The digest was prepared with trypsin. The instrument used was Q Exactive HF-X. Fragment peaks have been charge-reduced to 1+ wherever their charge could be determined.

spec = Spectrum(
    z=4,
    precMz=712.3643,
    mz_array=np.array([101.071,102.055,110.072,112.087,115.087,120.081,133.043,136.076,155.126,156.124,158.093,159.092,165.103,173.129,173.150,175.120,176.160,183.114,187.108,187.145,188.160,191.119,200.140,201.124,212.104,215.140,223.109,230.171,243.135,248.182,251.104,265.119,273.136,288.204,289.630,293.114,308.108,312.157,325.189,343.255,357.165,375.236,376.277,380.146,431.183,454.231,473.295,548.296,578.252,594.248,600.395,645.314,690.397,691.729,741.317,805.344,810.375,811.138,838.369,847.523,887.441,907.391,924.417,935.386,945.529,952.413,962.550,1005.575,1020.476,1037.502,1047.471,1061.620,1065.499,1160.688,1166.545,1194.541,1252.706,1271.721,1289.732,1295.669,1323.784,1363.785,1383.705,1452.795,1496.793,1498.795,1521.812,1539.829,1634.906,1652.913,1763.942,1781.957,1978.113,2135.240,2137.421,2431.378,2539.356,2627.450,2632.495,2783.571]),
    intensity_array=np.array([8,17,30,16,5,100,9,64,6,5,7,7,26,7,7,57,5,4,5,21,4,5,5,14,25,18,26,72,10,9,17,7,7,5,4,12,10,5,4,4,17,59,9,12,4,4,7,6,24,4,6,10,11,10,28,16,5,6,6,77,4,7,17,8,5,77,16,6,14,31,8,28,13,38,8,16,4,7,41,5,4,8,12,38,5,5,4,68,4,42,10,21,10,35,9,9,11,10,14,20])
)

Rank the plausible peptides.
* FC[+57.0215]NRYPNIELSYEVVDK[+229.1629]DSIR (very strong)

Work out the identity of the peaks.
102.055	E immonium
112.087	R-NH3 immonium
120.081	F immonium
133.043	C(cam) immonium
136.076	Y immonium
158.093	y1-NH3+
173.129	internal LS-CO
175.120	y1+
183.114	internal LS-H2O
201.124	internal LS
212.104	internal PN
215.140	internal IE-CO
223.109	internal SY-CO
230.171	tag ion
243.135	internal IE
251.104	internal SY
265.119	internal YE-CO
288.204	y2+
289.630	b4++
293.114	internal YE
308.108	b2+
325.189	internal PNI
375.236	y3+
380.146	internal SYE
431.183	internal C[+57.0215]NR
454.231	internal PNIE
473.295	internal DK[+229.1629]
578.252	b4+
594.248	internal C[+57.0215]NRY
645.314	b10-H2O++
741.317	b5+
810.375	a6+
838.369	b6+
847.523	y5+
924.417	a7+
935.386	b7-NH3+
945.529	y6-NH3+
952.413	b7+
962.550	y6+
1037.502	a8+
1061.620	y7+
1065.499	b8+
1160.688	y8+
1166.545	a9+
1194.541	b9+
1271.721	y9-H2O+
1289.732	y9+
1452.795	y10+
1521.812	y11-H2O+
1539.829	y11+
1634.906	y12-H2O+
1652.913	y12+
1763.942	y13-H2O+
1781.957	y13+
2539.356	y19+